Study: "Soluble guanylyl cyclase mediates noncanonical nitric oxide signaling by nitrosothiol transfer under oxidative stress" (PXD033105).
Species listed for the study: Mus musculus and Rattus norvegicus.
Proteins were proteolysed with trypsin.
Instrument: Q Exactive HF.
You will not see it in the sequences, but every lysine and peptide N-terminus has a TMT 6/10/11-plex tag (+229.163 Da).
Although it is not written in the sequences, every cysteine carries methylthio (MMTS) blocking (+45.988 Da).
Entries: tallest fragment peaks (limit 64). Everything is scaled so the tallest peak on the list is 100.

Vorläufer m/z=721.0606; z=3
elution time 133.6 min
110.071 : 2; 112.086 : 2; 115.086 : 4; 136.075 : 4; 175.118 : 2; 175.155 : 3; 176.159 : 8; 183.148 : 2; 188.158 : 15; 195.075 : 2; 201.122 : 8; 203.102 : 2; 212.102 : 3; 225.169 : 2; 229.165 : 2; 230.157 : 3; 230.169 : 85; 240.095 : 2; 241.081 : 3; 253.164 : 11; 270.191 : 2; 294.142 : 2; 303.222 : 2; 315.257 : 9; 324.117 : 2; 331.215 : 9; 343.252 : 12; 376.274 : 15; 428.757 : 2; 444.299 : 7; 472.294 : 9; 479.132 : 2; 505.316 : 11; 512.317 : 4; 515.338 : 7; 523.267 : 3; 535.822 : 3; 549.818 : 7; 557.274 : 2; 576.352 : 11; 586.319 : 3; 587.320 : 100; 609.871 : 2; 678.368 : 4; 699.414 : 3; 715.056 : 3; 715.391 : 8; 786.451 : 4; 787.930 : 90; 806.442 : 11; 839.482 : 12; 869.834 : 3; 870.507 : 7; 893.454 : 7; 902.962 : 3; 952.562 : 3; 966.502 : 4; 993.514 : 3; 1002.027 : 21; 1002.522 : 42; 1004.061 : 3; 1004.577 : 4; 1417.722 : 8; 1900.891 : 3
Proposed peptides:
  LEDIRLEQETEAEK, confident, 99%
Elemental formula: C87[13C]8H159N21[15N]2O33 | Backbone bonds with an ion: 9 of 13 | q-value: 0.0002
Fragment annotation:
112.09: R-NH3 immonium
230.17: cleaved tag
253.16: y2 2+
270.19: internal IR
315.26: a1
343.25: b1
376.27: y1
428.76: b5 2+
444.30: a2
472.29: b2
505.32: y2
512.32: internal IRLE
523.27: y7-H2O 2+
549.82: b7 2+
576.35: y3
587.32: b3
678.37: b9 2+
715.06: precursor-H2O 3+
715.39: precursor-NH3 3+
787.93: y11 2+
806.44: y5
839.48: b5-NH3
893.45: b13 2+
952.56: b6-NH3